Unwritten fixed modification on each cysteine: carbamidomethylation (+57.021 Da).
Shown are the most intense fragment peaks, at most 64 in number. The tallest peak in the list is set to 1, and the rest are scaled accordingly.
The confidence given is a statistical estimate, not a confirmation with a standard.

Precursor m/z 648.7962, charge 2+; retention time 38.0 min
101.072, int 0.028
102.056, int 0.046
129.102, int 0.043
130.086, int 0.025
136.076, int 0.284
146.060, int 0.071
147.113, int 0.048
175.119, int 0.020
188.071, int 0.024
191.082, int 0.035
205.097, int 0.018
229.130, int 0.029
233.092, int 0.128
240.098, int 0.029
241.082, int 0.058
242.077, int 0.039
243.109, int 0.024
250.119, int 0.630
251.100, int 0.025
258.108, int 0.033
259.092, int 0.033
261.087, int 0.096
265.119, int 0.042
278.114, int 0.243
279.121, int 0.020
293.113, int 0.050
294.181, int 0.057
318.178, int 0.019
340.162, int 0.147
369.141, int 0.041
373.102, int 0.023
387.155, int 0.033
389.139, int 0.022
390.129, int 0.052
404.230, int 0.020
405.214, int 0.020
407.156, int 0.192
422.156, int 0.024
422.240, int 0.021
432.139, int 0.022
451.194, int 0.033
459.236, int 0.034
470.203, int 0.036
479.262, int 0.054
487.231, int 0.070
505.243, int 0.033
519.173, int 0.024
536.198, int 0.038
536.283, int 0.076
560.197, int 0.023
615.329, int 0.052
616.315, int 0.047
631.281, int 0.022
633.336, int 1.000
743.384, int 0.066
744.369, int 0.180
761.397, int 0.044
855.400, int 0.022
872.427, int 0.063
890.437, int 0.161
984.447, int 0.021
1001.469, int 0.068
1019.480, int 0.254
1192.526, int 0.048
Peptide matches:
1. NYEEQPGGQFK (99%)
PTMs: none | Molecular formula: C57H81N15O20 | Calculated mass: 1295.5782 Da | Mass error: -0.3 ppm | Share of listed intensity explained: 82% | Cleavages seen: 9 of 10 | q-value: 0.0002 | Species: Segatella baroniae | Measured neutral mass: 1295.578 Da
Annotated peaks:
Imm-Q: 101.072
Imm-E: 102.056
y1-H2O: 129.102
y1-NH3: 130.086
Imm-Y: 136.076
y1: 147.113
int EQ-H2O: 240.098
int EE-H2O: 241.082
int GGQ: 243.109
a2: 250.119
int EQ: 258.108
int EE: 259.092
b2-NH3: 261.087
int YE-CO: 265.119
b2: 278.114
int YE: 293.113
y2: 294.181
int QPGG: 340.162
b3-NH3: 390.129
y3-H2O: 404.230
y3-NH3: 405.214
b3: 407.156
int YEE: 422.156
y3: 422.240
y4: 479.262
int PGGQF: 487.231
b4-NH3: 519.173
b4: 536.198
y5: 536.283
y6-NH3: 616.315
y6: 633.336
y7-NH3: 744.369
y7: 761.397
y8-H2O: 872.427
y8: 890.437
y9-H2O: 1001.469
y9: 1019.480

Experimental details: Sample organism: Segatella baroniae B14. The sample: strain: B14; material: cells; medium: M2-B. Proteolysis: trypsin. Data were collected with HCD fragmentation on Q Exactive HF.